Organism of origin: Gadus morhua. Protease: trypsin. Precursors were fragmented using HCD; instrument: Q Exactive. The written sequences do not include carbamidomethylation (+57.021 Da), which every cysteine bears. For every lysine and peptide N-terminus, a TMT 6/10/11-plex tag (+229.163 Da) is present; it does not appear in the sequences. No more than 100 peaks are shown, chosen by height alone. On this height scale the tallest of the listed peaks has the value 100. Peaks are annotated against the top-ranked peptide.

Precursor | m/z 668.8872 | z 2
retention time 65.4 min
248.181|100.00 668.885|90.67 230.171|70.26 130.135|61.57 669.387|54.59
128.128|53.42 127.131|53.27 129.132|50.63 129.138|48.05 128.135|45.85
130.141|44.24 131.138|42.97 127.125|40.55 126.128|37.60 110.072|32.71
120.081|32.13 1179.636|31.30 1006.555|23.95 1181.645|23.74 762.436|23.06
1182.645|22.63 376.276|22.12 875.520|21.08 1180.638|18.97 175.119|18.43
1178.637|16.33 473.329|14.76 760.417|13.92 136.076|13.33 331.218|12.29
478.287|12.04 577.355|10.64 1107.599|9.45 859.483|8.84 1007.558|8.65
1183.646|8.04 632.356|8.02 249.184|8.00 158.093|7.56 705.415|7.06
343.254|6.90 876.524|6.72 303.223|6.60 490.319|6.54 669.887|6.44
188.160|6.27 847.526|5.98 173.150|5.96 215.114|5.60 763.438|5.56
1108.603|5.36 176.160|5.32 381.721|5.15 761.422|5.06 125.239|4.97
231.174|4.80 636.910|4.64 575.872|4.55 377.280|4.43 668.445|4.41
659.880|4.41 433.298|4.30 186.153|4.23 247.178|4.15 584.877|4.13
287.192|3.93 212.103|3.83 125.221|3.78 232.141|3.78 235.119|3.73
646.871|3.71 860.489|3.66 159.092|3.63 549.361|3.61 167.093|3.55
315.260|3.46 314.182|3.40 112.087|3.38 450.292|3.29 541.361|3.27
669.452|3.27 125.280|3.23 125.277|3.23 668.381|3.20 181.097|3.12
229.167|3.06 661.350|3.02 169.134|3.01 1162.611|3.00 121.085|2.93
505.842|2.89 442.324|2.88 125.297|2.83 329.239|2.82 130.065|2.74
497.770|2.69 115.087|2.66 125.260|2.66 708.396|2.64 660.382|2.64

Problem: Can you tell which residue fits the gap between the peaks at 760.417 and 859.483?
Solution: Measured gap 99.066 versus residue mass 99.068: a match to valine (V).

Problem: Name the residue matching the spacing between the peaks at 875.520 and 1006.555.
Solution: The difference is 131.035, which corresponds to methionine (M), residue mass 131.040.

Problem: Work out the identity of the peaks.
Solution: 112.087: Imm-R-NH3, 120.081: Imm-F, 121.085: Imm-F 13C, 126.128: reporter ion, 127.125: reporter ion, 127.131: reporter ion, 128.128: reporter ion, 128.135: reporter ion, 129.132: reporter ion, 129.138: reporter ion, 130.135: reporter ion, 130.141: reporter ion, 131.138: reporter ion, 158.093: y(1)-NH3+, 175.119: y(1)+, 215.114: y(2)-NH3+, 230.171: cleaved tag, 231.174: cleaved tag 13C, 232.141: y(2)+, 303.223: a(1)+, 314.182: y(3)-NH3+, 331.218: b(1)+, 450.292: a(2)+, 478.287: b(2)+, 549.361: a(3)+, 577.355: b(3)+, 632.356: y(6)+, 659.880: parent-H2O++, 660.382: parent-H2O++ 13C, 668.885: parent++, 669.387: parent++ 13C, 669.887: parent++ 13C2, 705.415: b(4)+, 760.417: y(7)+, 761.422: y(7)+ 13C, 762.436: b(5)+, 763.438: b(5)+ 13C, 847.526: a(6)+, 859.483: y(8)+, 860.489: y(8)+ 13C, 875.520: b(6)+, 876.524: b(6)+ 13C, 1006.555: b(7)+, 1007.558: b(7)+ 13C

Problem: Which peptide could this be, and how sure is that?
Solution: TFVQGLMVGR
How sure: firm, 99%